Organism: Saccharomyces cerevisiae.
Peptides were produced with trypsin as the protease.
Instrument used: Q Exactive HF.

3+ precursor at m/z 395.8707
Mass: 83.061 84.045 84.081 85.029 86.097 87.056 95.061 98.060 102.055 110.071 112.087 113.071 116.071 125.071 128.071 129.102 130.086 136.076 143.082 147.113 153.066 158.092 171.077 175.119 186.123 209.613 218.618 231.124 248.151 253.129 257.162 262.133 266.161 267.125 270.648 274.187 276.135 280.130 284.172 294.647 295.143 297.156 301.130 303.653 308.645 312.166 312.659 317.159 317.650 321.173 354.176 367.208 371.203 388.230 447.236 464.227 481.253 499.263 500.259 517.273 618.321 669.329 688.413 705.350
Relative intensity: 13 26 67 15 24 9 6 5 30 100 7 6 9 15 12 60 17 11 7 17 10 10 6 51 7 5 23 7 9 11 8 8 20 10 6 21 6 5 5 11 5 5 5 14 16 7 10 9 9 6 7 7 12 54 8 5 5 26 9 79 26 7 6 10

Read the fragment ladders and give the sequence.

In neutral form, the 3+ precursor at m/z 395.8707 has a mass of 1184.590 Da.

y series, C-terminal end first, starting from the mass of water plus a proton (19.018):
y1 175.119: +156.101 = R
y2 274.187: +99.068 = V
y3 388.230: +114.043 = N
y4 517.273: +129.043 = E
y5 618.321: +101.048 = T
y6 705.350: +87.029 = S
Taking the last y ion from MH+ leaves 480.25 = a gap, not read here

The b-ion series, read from the N-terminus, with a start of 1.007 (one proton):
b2 266.161: +265.154 = maybe H + K; order not shown
b3 367.208: +101.047 = T
b4 481.253: +114.045 = N
b6 669.329: +188.076 = maybe G + M, or S + T; order not shown

That gives [265.154 Da]TNSTENVR; these steps do not settle the rest.

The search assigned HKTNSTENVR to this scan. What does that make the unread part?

Gap 265.154 -> HK (265.154)
Whole peptide: calculated 1184.590 Da, measured 1184.590.

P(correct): 98%
Peaks accounted for: y1 175.119 | y2 274.187 | y3 388.230 | y4 517.273 | y5 618.321 | y6 705.350 | b2 266.161 | b3 367.208 | b4 481.253 | b6 669.329 | y1-17 158.092 | y2-17 257.162 | y3-17 371.203 | y4-18 499.263 | b2-18 248.151 | b2-17^2+ 125.071 | b4-17 464.227 | b5-17^2+ 276.135 | imm. E-18 84.045 | imm. K-17 84.081 | imm. N 87.056 | imm. E 102.055 | imm. H 110.071 | imm. R-17 112.087